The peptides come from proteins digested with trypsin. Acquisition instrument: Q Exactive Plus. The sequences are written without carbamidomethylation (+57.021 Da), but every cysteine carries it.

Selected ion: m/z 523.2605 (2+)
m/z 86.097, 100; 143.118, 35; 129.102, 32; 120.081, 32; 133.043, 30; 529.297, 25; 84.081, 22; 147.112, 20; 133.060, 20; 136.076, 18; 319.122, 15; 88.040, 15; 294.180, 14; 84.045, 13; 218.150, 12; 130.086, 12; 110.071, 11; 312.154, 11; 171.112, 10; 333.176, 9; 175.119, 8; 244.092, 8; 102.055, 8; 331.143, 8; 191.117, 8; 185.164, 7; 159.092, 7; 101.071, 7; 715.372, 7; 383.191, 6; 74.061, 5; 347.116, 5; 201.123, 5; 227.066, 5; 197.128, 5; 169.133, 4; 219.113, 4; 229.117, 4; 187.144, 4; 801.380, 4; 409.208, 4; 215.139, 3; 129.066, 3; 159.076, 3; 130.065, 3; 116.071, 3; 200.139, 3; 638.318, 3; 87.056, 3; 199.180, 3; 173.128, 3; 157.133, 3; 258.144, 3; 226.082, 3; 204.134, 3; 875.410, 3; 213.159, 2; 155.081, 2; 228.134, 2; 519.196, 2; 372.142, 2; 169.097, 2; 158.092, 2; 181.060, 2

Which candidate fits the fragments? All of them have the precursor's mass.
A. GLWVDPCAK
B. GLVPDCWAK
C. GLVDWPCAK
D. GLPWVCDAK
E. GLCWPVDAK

Option E.

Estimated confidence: very strong
Interpreted peaks: {"Imm-L/I": 86.097, "a2": 143.118, "y1-H2O": 129.102, "Imm-C(cam)": 133.043, "y5": 529.297, "Imm-K-NH3": 84.081, "y1": 147.112, "Imm-D": 88.040, "y2": 218.150, "y1-NH3": 130.086, "int(PVD)": 312.154, "b2": 171.112, "y3": 333.176, "b3": 331.143, "Imm-W": 159.092, "y6": 715.372, "int(PVDA)": 383.191, "y2-NH3": 201.123, "y2-H2O": 200.139, "y7": 875.410}